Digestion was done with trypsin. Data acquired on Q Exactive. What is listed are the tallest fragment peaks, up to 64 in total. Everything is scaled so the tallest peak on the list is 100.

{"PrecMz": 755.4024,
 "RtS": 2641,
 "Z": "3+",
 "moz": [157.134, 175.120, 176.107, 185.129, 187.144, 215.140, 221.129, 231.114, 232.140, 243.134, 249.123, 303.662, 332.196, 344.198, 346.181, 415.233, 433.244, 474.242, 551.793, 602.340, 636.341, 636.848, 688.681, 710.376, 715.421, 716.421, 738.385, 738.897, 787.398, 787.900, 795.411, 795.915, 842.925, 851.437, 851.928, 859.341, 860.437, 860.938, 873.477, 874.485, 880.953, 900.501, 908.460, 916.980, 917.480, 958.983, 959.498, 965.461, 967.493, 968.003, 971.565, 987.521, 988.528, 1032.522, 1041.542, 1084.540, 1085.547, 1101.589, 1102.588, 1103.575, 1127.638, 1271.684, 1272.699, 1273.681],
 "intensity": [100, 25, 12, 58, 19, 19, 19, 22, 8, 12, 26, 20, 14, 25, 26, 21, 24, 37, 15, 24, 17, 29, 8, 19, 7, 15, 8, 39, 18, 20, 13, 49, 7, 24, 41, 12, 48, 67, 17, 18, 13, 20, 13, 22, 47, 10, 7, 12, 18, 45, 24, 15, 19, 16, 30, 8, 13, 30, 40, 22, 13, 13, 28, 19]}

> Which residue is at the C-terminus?
It is arginine (R).

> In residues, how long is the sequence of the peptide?
21 residues long.

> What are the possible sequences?
#1 AIFTLENGFGINNGTLKQNGR	almost certain

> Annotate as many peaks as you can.
y1 175.120
y2 232.140
y3 346.181
y4 474.242
y5 602.340
y6 715.421
y8 873.477
y9 987.521
y10 1101.589
y12 1271.684
y12²⁺ 636.341
y14²⁺ 738.385
y15²⁺ 795.411
b2 185.129
b3 332.196
b4 433.244
y10-NH3 1084.540
b4-H2O 415.233
b10-H2O 1032.522
a2 157.134
y8 13C 874.485
y10 13C 1102.588

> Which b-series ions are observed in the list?
b2, b3 and b4.

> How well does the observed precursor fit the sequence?
Computed m/z 755.3976, giving +6.4 ppm error.